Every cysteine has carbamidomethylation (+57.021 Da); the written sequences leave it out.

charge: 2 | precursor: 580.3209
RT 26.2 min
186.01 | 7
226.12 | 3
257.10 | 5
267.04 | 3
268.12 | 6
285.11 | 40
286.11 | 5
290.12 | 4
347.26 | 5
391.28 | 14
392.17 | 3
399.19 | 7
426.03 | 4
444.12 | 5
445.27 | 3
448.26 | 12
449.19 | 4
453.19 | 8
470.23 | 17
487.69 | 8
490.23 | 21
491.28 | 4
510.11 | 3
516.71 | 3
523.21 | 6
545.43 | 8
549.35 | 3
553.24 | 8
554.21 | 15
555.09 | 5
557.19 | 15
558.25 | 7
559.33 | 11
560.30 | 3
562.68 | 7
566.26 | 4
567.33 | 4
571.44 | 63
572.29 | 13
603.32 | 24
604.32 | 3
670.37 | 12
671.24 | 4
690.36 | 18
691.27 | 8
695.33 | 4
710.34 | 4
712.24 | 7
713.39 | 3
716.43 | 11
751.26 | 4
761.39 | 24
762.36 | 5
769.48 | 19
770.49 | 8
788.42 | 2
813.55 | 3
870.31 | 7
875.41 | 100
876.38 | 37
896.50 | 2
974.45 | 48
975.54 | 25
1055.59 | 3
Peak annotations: 186.01 b2, 257.10 a3, 267.04 b3-18, 268.12 b3-17, 285.11 b3, 347.26 y3, 399.19 b4, 448.26 y4, 449.19 y4 iso1, 453.19 b5-17, 470.23 b5, 487.69 y9^2+, 559.33 y5-18, 566.26 b6-17, 571.44 prec-18^2+, 690.36 y6, 691.27 y6 iso1, 695.33 b7-17, 712.24 b7, 713.39 b7 iso1, 761.39 y7, 762.36 y7 iso1, 875.41 y8, 876.38 y8 iso1, 896.50 b9-18, 974.45 y9, 975.54 y9 iso1
Peptide candidates:
1. NAVNALETTVK, very strong, 99%
Chemical formula: C49H86N14O18; Error: +2.4 ppm; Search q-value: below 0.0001; Measured neutral mass: 1158.627 Da; Order taken from the database: N1-A2, L6-E7, T9-K11

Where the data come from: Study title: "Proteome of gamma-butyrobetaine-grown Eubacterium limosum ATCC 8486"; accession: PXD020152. The analysed material came from Eubacterium limosum. Sample details: strain: ATCC 8486; genome: CP019962.1; material: cells; treatment: gamma-butyrobetaine as growth substrate; dose: 50 mM; medium: defined anaerobic low salt medium. Digestion of the proteins employed trypsin. Spectra from Orbitrap Fusion. Expect fragment mass errors of up to 0.5 m/z.